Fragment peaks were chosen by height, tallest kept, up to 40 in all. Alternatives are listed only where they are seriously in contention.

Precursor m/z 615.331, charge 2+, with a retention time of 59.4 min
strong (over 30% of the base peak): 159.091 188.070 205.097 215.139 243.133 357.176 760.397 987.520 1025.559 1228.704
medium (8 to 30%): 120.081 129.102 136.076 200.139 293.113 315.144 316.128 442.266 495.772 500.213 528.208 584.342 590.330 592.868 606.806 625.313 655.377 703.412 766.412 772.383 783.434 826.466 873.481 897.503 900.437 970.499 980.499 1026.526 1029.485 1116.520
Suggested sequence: LENIDKIAQW
P(correct): 0.99
Other possibilities: none found
Modified residues: none; Theoretical neutral mass: 1228.6452 Da; Intensity explained: 53%; Backbone bonds with an ion: 6 of 9
Peak annotations: 205.097 is y1, 760.397 is y6, 873.481 is y7, 987.520 is y8, 243.133 is b2, 357.176 is b3, 826.466 is b7, 897.503 is b8, 1025.559 is b9, 315.144 is y2-H2O, 316.128 is y2-NH3, 970.499 is y8-NH3, 215.139 is a2, 159.091 is immonium W

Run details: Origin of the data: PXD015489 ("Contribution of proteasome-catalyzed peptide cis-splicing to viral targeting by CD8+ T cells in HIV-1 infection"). The sample derives from Homo sapiens. Sample conditions: strain: C8166; material: T cell line cells; treatment: HIV-1 IIIB infection; extract: HLA class I-bound peptides (W6/32 immunoprecipitation). The spectra come from peptides that were not subjected to protease digestion. For these measurements the instrument was Orbitrap Fusion Lumos.